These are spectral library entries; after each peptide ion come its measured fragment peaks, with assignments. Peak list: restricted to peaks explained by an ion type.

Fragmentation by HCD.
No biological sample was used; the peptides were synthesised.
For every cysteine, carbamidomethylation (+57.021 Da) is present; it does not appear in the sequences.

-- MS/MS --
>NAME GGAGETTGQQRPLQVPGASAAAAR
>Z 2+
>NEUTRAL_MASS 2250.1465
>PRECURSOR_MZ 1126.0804
m/z        int        assignment
158.092    83         a3
175.119    559        y1
229.129    80         y2-NH3
300.166    68         y3-NH3
384.188    73         int(PGASA)
388.230    75         y4
459.269    72         y5
556.239    70         b7-H2O
674.365    62         y8
754.383    207        y9-NH3
771.410    796        y9
839.463    100        y17 2+
870.486    189        y10
889.998    92         y18 2+
940.510    382        y19 2+
998.534    88         y11
1015.498   75         a11
1043.482   246        b11
1111.607   79         y12
1117.085   403        precursor-H2O 2+
1117.575   999        precursor-NH3 2+
1208.672   666        y13
1347.745   83         y14-NH3
1381.685   78         b14
1382.688   81         b14 13C
1452.759   242        a15
1463.743   73         b15-NH3
1475.820   64         y15-NH3
1480.739   227        b15
ID confidence: near certain